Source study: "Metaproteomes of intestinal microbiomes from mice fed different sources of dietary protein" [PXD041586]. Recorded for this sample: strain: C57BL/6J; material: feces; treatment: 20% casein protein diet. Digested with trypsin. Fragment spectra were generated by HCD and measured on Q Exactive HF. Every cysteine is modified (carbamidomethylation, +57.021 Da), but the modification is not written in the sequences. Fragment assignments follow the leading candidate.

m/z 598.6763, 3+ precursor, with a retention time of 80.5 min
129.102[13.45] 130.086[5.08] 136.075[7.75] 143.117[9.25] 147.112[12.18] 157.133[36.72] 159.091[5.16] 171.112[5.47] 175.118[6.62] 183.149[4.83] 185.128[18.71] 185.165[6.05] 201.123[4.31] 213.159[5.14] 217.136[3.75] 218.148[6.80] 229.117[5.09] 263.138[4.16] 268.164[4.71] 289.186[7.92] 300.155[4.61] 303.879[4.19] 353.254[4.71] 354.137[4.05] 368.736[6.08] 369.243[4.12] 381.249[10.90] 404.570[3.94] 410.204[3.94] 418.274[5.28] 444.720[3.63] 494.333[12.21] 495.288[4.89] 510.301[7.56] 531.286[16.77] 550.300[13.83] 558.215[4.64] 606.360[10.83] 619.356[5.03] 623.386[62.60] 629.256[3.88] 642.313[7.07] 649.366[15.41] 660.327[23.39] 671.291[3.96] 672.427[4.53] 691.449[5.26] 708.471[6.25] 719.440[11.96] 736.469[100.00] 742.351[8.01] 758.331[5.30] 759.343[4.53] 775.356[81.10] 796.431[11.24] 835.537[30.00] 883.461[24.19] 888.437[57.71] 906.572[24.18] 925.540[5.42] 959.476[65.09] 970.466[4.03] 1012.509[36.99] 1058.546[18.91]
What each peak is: 147.11 y1 +K; 218.15 y2 +A; 289.19 y3 +A; 531.29 y5 +NQ; 660.33 y6 +E; 775.36 y7 +D; 888.44 y8 +L; 444.72 y8++; 959.48 y9 +A; 1058.55 y10 +V; 510.30 b5; 623.39 b6 +L; 736.47 b7 +I; 368.74 b7++; 835.54 b8 +V; 418.27 b8++; 906.57 b9 +A; 129.10 y1-H2O; 130.09 y1-NH3; 201.12 y2-NH3; 642.31 y6-H2O; 758.33 y7-NH3; 606.36 b6-NH3; 719.44 b7-NH3; 708.47 a7; 143.12 int(LG-CO); 157.13 int(AL-CO); 171.11 int(LG); 185.13 int(AL); 185.17 int(IV-CO); 213.16 int(IV); 229.12 int(LD); 268.16 int(PLG); 300.16 int(ALD); 381.25 int(PLGL); 494.33 int(PLGLI)
Proposed sequence: KNPLGLIVALDENQAAK
Probability: 0.99
Formula: C79H136N22O25; Monoisotopic mass: 1793.0047 Da; Bond coverage: 11 of 16; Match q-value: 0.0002; Source protein: Sucrase-isomaltase, intestinal (Sis, F8VQM5)